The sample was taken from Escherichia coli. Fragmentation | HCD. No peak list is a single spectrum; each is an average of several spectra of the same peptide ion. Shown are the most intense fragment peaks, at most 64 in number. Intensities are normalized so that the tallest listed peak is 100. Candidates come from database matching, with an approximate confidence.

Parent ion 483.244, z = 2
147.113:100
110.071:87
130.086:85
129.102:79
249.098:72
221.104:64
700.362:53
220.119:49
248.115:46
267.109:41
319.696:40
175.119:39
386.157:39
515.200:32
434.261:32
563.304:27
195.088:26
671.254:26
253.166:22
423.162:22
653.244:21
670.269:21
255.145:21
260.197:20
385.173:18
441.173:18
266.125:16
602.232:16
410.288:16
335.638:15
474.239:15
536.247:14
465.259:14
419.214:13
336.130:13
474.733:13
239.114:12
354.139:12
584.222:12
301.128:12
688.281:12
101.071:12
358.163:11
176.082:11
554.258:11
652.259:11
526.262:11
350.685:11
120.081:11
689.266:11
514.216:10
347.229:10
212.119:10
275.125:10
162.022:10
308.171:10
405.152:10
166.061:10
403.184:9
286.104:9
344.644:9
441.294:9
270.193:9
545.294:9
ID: QHHESSLK (prob. 0.99)
Matched intensity: 63%; Protein: Cystathionine beta-lyase MetC (metC, P06721); Taxon: Escherichia coli; Residues the ladder does not order: none
Annotation:
101.071,a1
110.071,immonium H
129.102,y1-H2O
130.086,y1-NH3
147.113,y1
239.114,internal-HE-CO
248.115,b2-H2O
249.098,b2-NH3
260.197,y2
266.125,b2
267.109,internal-HE
275.125,internal-HH
301.128,b5-H2O^2
336.130,internal-HES-H2O
344.644,b6-H2O^2
347.229,y3
350.685,y6^2
354.139,internal-HES
385.173,b3-H2O
386.157,b3-NH3
403.184,b3
419.214,y7^2
434.261,y4
441.173,internal-HESS
474.239,precursor-H2O^2
474.733,precursor-NH3^2
514.216,b4-H2O
515.200,b4-NH3
545.294,y5-H2O
563.304,y5
602.232,b5-NH3
688.281,b6-H2O
689.266,b6-NH3
700.362,y6